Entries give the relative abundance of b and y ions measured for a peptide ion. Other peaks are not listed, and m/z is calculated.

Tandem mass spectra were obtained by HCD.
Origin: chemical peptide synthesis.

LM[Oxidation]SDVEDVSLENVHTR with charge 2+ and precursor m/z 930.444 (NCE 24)
175.119,0.308 = y1
261.127,0.385 = b2
276.167,0.231 = y2
413.226,0.461 = y3
463.186,0.308 = b4
562.254,0.308 = b5
626.337,0.385 = y5
755.379,0.385 = y6
800.384,0.231 = y14²⁺
806.324,0.231 = b7
868.464,0.308 = y7
955.496,1.000 = y8
1054.564,0.461 = y9
1169.591,0.385 = y10
1298.634,0.615 = y11
1397.702,0.154 = y12
1447.662,0.154 = b13
1512.729,0.154 = y13
1584.721,0.154 = b14
1599.761,0.385 = y14

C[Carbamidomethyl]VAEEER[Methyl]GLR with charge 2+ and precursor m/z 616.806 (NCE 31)
175.119,0.910 = y1
260.106,1.000 = b2
322.696,0.600 = y5²⁺
331.143,0.340 = b3
345.224,0.340 = y3
387.217,0.590 = y6²⁺
487.257,0.240 = y8²⁺
515.341,0.260 = y4
536.791,0.100 = y9²⁺
589.229,0.080 = b5
644.384,0.220 = y5
718.271,0.110 = b6
973.506,0.110 = y8
1058.494,0.550 = b9

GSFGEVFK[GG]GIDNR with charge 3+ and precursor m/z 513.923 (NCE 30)
145.061,0.100 = b2
175.119,0.040 = y1
259.140,0.010 = y4²⁺
289.162,0.360 = y2
292.129,0.020 = b3
349.151,0.020 = b4
404.189,0.290 = y3
408.720,0.210 = y6²⁺
478.193,0.020 = b5
482.254,0.280 = y7²⁺
517.273,0.110 = y4
531.788,0.120 = y8²⁺
568.790,0.020 = b10²⁺
574.294,1.000 = y5
577.262,0.020 = b6
596.309,0.070 = y9²⁺
624.820,0.160 = y10²⁺
698.354,0.100 = y11²⁺
724.330,0.020 = b7
816.432,0.200 = y6
963.501,0.170 = y7
966.468,0.010 = b8
1023.489,0.010 = b9
1062.569,0.040 = y8

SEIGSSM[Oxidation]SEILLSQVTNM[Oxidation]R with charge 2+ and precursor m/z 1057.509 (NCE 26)
175.119,0.070 = y1
217.082,0.030 = b2
322.154,0.080 = y2
330.166,0.020 = b3
436.197,0.190 = y3
474.219,0.020 = b5
537.245,0.460 = y4
636.313,0.270 = y5
708.287,0.150 = b7
764.372,0.280 = y6
795.319,0.030 = b8
851.404,1.000 = y7
892.930,0.190 = y16²⁺
924.362,0.120 = b9
949.471,0.340 = y17²⁺
964.488,0.610 = y8
1037.446,0.220 = b10
1077.572,0.640 = y9
1150.530,0.200 = b11
1190.656,0.260 = y10
1263.614,0.190 = b12
1319.699,0.070 = y11
1350.646,0.030 = b13
1406.731,0.140 = y12
1553.766,0.040 = y13
1577.773,0.030 = b15
1640.798,0.030 = y14

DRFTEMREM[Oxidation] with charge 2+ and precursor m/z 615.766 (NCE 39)
166.053,0.362 = y1
272.135,0.404 = b2
295.096,0.043 = y2
419.204,0.064 = b3
451.197,0.064 = y3
468.721,0.596 = b7²⁺
520.251,0.192 = b4
533.243,0.319 = b8²⁺
558.252,0.553 = y8²⁺
582.237,0.277 = y4
649.294,1.000 = b5
711.280,0.128 = y5
780.334,0.277 = b6
812.328,0.213 = y6
959.396,0.128 = y7
1065.478,0.043 = b8

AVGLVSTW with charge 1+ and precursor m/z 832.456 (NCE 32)
171.113,0.240 = b2
205.097,0.230 = y1
228.134,0.610 = b3
306.145,0.200 = y2
341.218,1.000 = b4
393.177,0.060 = y3
440.287,0.160 = b5
527.319,0.030 = b6
628.366,0.020 = b7

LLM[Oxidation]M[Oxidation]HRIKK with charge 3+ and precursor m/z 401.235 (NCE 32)
147.113,0.895 = y1
227.175,0.290 = b2
272.700,0.079 = y4²⁺
275.208,0.395 = y2
341.230,0.290 = y5²⁺
388.292,0.105 = y3
414.747,0.368 = y6²⁺
488.265,1.000 = y7²⁺
544.393,0.368 = y4
544.807,0.816 = y8²⁺
681.452,0.790 = y5
828.487,0.290 = y6

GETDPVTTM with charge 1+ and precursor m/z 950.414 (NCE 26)
187.071,0.060 = b2
288.119,0.030 = b3
352.154,0.090 = y3
403.146,0.140 = b4
451.222,0.010 = y4
500.199,0.140 = b5
548.275,1.000 = y5
599.267,0.890 = b6
663.302,0.080 = y6
700.315,0.720 = b7
764.349,0.040 = y7
801.362,0.500 = b8